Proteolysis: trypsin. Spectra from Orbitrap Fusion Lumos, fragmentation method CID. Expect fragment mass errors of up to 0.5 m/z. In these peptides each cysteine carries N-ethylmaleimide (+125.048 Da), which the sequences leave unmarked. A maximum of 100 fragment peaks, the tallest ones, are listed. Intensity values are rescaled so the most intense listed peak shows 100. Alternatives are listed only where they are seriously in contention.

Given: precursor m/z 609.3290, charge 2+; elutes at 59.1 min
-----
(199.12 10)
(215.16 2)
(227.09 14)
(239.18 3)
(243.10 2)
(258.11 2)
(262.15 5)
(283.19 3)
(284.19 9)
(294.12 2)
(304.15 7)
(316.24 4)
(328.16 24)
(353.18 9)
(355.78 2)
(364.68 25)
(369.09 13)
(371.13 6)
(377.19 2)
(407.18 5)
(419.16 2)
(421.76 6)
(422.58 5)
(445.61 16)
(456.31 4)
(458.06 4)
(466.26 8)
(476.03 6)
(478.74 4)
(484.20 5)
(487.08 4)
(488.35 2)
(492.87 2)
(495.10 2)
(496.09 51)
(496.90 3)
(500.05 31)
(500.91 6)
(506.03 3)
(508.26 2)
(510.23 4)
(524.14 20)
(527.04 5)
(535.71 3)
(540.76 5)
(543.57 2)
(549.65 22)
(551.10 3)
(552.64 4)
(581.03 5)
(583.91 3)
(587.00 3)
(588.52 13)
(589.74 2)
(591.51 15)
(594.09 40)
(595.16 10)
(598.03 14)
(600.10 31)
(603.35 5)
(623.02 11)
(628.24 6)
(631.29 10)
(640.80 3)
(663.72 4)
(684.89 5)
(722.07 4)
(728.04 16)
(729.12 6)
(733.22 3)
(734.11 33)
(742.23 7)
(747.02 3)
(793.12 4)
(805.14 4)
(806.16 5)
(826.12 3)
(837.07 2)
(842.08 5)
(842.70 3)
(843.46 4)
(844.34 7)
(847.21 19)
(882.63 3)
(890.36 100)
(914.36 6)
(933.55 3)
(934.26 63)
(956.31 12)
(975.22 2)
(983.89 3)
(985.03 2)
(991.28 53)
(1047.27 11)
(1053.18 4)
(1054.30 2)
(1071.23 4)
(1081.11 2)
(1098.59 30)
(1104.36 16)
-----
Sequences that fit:
1. IITPAVFGDER (almost certain)
Modifications: none
Elemental formula: C55H88N14O17
Monoisotopic mass: 1216.6452 Da
Error: -1.4 ppm
Cleavages seen: 8 of 10
Assigned peaks: 890.36 -> y8, 991.28 -> y9, 496.09 -> b5 or y9(2+), 600.10 -> precursor-H2O(2+), 328.16 -> b3, 1104.36 -> y10, 445.61 -> y8(2+), 227.09 -> b2, 623.02 -> y5, 199.12 -> a2, 742.23 -> b7, 476.03 -> y4, 914.36 -> b9, 407.18 -> b4-H2O, 793.12 -> y7, 458.06 -> y4-H2O, 722.07 -> y6